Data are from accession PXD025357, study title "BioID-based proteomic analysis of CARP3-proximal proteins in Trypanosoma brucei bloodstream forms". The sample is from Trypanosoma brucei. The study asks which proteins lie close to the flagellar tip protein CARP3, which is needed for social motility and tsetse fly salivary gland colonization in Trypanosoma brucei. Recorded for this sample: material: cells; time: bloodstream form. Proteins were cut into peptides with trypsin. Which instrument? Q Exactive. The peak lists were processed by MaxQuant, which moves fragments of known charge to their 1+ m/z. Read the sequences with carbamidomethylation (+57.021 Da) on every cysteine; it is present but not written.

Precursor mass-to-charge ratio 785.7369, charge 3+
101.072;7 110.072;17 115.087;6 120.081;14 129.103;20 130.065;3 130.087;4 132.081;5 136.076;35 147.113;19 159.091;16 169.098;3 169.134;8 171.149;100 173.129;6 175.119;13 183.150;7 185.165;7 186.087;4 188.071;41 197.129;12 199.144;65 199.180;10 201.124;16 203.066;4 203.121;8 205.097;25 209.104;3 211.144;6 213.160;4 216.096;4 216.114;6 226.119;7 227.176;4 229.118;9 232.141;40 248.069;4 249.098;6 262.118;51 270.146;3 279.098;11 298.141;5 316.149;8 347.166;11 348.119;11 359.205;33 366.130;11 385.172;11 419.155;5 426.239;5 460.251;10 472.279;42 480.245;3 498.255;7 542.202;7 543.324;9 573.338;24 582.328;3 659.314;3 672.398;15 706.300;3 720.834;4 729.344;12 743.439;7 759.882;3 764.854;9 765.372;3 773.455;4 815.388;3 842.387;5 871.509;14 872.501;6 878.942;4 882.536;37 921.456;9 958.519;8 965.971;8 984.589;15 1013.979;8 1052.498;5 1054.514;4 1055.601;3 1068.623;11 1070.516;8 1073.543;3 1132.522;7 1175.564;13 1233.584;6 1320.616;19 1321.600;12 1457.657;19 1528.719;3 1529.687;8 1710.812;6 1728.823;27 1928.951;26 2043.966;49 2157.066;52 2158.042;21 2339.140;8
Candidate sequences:
#1 VVIDSLSIAHSCDANTVLLDGR (firm, 99%)
Share of listed intensity explained: 50% | Cleavages seen: 18 of 21 | Protein's organism: Trypanosoma brucei | Precursor neutral mass: 2354.189 Da
Assigned peaks:
| m/z | ion |
|---|---|
| 110.07 | immonium H |
| 171.15 | a2 |
| 173.13 | internal-SL-CO |
| 175.12 | y1 |
| 185.17 | internal-VI-CO |
| 186.09 | internal-AN |
| 199.14 | b2 |
| 199.18 | internal-LL-CO |
| 201.12 | internal-SL |
| 203.07 | internal-DS |
| 209.10 | internal-AH |
| 213.16 | internal-VI |
| 216.10 | internal-NT |
| 227.18 | internal-LL |
| 229.12 | internal-ID |
| 232.14 | y2 |
| 248.07 | internal-SC |
| 298.14 | internal-IDS-H2O |
| 316.15 | internal-IDS |
| 347.17 | y3 |
| 460.25 | y4 |
| 573.34 | y5 |
| 672.40 | y6 |
| 720.83 | y13-NH3^2 |
| 729.34 | y13^2 |
| 764.85 | y14^2 |
| 773.46 | y7 |
| 842.39 | b16^2 |
| 921.46 | y17^2 |
| 958.52 | y9 |
| 1013.98 | y19-NH3^2 |
| 1070.52 | y20-NH3^2 |
| 1073.54 | y10 |
| 1233.58 | y11 |
| 1320.62 | y12 |
| 1457.66 | y13 |
| 1528.72 | y14 |
| 1710.81 | y16-H2O |
| 1728.82 | y16 |
| 1928.95 | y18 |
| 2043.97 | y19 |
| 2157.07 | y20 |